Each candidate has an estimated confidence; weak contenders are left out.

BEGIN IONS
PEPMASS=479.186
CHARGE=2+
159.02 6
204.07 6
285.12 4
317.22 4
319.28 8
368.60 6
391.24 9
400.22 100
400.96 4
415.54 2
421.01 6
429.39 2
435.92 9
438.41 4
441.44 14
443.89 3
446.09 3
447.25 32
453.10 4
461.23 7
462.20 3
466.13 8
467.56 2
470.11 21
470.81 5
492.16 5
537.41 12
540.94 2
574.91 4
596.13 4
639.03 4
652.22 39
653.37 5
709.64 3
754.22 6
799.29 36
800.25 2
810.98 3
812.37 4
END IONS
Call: SAM(+15.99)DAM(+15.99)DGK 0.99
Molecular formula: C35H60N10O17S2
Theoretical neutral mass: 956.3579 Da
Explained intensity: 66%
Backbone bonds with an ion: 7 of 8
Protein match: Os01g0916600 protein (Os01g0916600, A0A0P0VC83)
Protein's organism: Oryza sativa
Stretches of unproven order: G8-K9
Annotation: 159.02 (b2); 204.07 (y2); 391.24 (y7-H2O++); 400.22 (y7++); 421.01 (b4); 435.92 (y8++); 466.13 (y4); 470.11 (precursor-H2O++); 492.16 (b5); 639.03 (b6); 652.22 (y6); 653.37 (y6 M+1); 754.22 (b7); 799.29 (y7); 800.25 (y7 M+1)

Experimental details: Organism of origin: Oryza sativa. Sample details: material: undifferentiated cultured cells; extract: tryptic digest; fraction: SCX fraction 1. Digestion: trypsin. Run on LTQ Orbitrap. MS2 resolution: low (0.5 m/z tolerance).